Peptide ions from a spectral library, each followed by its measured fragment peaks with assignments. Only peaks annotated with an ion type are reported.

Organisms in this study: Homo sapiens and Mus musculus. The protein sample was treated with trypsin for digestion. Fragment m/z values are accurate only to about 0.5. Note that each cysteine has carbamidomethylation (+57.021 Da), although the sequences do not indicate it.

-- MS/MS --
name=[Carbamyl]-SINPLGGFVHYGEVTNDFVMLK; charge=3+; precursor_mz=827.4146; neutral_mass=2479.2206
MZ | Abundance | ion
:--- | :--- | :---
1513.9 | 0.02 | b14
1414.8 | 0.05 | b13
1167.9 | 0.14 | b21++
1119.4 | 0.25 | y20++
1111.4 | 0.11 | b20++
1066.8 | 0.05 | y9
1062.4 | 1.00 | y19++
1045.8 | 0.18 | b19++
996.1 | 0.07 | b18++
968.6 | 0.08 | y8 13C
967.6 | 0.13 | y8
957.3 | 0.19 | y17++
928.7 | 0.10 | y16++ or b9
900.2 | 0.05 | y15++
867.6 | 0.05 | y7 13C
866.5 | 0.08 | y7
784.5 | 0.23 | y21+++
777.1 | 0.09 | y13++
757.4 | 0.07 | b14++
746.7 | 0.33 | y20+++
708.6 | 0.15 | y12++ or y19+++
682.6 | 0.02 | b7
643.7 | 0.03 | b12++
637.4 | 0.02 | y5
625.4 | 0.02 | b6
568.3 | 0.03 | b5
490.4 | 0.01 | y4
455.3 | 0.03 | b4
391.3 | 0.05 | y3
358.2 | 0.04 | b3
Reliability: highly likely